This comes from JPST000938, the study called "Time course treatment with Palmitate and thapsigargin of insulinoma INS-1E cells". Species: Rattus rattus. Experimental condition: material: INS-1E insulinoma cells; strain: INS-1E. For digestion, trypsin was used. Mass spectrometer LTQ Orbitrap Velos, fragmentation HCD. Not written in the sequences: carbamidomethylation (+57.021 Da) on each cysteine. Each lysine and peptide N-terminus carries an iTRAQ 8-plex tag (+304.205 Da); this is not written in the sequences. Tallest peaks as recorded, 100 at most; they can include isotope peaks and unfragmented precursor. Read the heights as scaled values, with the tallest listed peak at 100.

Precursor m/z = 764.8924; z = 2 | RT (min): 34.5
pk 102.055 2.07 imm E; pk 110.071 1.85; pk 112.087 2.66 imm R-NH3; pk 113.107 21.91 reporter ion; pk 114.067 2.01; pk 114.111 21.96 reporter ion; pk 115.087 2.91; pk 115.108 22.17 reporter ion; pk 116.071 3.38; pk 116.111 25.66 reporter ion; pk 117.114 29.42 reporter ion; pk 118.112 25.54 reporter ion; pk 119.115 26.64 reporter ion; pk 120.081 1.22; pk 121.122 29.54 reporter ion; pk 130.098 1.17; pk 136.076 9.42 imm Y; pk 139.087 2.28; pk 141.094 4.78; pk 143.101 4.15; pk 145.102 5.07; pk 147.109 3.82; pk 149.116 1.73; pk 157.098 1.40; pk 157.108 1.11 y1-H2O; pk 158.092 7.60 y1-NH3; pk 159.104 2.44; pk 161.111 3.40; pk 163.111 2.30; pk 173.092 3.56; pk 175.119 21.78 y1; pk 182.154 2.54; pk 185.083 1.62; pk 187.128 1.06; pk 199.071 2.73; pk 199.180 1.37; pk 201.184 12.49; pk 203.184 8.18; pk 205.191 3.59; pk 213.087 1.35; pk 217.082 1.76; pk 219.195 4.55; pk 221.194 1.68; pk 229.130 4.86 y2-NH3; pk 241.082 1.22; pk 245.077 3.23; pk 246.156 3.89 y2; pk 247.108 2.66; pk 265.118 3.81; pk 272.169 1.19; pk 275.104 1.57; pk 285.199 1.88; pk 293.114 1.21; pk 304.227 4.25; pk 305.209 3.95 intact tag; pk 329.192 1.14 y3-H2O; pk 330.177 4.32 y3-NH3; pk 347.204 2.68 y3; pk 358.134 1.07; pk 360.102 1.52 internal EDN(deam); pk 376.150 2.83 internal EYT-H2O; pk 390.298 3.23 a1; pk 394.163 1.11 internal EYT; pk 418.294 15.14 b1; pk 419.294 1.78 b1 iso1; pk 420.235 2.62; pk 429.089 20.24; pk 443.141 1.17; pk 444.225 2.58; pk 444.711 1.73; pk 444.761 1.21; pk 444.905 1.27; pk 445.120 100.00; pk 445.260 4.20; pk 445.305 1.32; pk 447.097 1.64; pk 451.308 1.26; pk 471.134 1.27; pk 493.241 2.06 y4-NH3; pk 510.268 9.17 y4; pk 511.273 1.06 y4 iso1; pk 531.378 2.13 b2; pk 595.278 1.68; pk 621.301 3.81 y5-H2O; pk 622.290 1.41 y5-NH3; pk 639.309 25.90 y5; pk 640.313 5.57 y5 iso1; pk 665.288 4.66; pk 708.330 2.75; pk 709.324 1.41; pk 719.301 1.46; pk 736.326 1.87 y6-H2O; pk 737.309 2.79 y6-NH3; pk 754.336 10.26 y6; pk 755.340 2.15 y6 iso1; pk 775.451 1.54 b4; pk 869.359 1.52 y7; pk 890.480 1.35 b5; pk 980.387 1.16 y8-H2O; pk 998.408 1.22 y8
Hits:
* LIEDN(deam)EYTAR (about even, 50%)
* IIEDN(deam)EYTAR (about even, 50%)
The I/L forms fit the peaks equally well.
Neutral mass: 1527.770 Da